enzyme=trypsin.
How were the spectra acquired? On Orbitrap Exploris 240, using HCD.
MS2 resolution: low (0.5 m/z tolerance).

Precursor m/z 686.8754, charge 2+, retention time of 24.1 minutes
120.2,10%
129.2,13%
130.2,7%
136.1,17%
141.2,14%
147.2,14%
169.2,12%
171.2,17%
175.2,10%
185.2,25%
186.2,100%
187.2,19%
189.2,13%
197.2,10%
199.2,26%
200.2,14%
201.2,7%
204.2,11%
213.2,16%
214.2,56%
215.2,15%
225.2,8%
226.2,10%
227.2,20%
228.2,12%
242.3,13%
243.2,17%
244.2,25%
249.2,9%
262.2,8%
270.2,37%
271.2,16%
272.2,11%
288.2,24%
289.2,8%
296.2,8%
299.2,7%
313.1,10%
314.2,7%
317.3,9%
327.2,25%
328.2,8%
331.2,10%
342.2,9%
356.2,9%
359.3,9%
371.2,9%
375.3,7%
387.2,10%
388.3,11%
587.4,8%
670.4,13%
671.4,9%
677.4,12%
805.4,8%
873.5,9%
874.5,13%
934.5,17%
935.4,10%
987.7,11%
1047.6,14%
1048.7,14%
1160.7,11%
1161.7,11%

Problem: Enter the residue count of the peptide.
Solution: Number of residues: 14.

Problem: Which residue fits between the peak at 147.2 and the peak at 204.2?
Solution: The residue matching the gap of 57.0 is glycine (G), residue mass 57.0.

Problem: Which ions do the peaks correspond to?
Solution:
- 147.2: y1 +K
- 204.2: y2 +G
- 317.3: y3 +L
- 587.4: y6 +GNV
- 873.5: y9 +GND
- 189.2: b2 +TS
- 288.2: b3 +V
- 387.2: b4 +V
- 186.2: y2-H2O
- 299.2: y3-H2O
- 270.2: b3-H2O
- 359.3: a4

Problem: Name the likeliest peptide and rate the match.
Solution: TSVVIGNDGNVLGK [99%]

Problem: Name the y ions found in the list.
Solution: y1, y2, y3, y6 and y9.

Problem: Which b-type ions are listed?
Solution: b2, b3 and b4.